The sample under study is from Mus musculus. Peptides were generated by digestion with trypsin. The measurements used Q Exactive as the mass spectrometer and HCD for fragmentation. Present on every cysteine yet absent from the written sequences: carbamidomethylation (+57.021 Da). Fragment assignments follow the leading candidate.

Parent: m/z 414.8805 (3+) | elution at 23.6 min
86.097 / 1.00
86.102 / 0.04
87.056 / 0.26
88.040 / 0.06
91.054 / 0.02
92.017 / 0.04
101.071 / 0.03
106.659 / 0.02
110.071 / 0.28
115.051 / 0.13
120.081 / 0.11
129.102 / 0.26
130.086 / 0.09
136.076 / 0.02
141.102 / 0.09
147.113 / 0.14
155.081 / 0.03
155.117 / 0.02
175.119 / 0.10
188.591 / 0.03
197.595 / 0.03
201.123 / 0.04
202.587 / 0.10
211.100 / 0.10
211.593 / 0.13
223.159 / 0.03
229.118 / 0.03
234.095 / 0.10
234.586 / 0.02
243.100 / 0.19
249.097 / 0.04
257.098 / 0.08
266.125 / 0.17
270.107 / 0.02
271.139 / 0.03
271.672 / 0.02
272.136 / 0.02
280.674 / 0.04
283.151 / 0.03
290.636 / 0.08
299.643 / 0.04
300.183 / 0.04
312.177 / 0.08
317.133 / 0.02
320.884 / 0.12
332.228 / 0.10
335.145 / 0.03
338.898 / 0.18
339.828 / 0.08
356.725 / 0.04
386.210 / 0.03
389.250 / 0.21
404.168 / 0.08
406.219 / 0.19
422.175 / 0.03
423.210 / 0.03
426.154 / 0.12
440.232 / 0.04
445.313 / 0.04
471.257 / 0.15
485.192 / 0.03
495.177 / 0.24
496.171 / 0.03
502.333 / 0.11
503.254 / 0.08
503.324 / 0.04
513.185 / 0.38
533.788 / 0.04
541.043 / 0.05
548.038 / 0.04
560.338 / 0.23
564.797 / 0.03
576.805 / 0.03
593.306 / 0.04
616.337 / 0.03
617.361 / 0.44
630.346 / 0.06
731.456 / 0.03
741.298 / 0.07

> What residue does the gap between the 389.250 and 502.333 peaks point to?
The gap amounts to 113.083; the matching residue is leucine or isoleucine (L/I) at residue mass 113.084.

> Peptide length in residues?
Residues: 9.

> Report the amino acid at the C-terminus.
That is lysine (K).

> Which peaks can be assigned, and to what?
147.113	y1+ +K
389.250	y2+ +K[+114.0429]
502.333	y3+ +L
617.361	y4+ +D
266.125	b2+ +HQ
426.154	b3+ +C
513.185	b4+ +S
257.098	b4++
741.298	b6+ +ID
129.102	y1-H2O+
130.086	y1-NH3+
300.183	y4-H2O++
356.725	y5-H2O++
249.097	b2-NH3+
495.177	b4-H2O+
485.192	a4+
201.123	SI internal
229.118	ID internal
471.257	DLK[+114.0429] internal
86.097	immonium L/I
88.040	immonium D
101.071	immonium Q
110.071	immonium H

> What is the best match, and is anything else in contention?
HQCSIDLK[+114.0429]K [0.99]

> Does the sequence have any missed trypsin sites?
The peptide contains none.

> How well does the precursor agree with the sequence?
The theoretical m/z is 414.8802, which gives an error of +0.8 ppm.

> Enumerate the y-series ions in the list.
y1, y2, y3 and y4.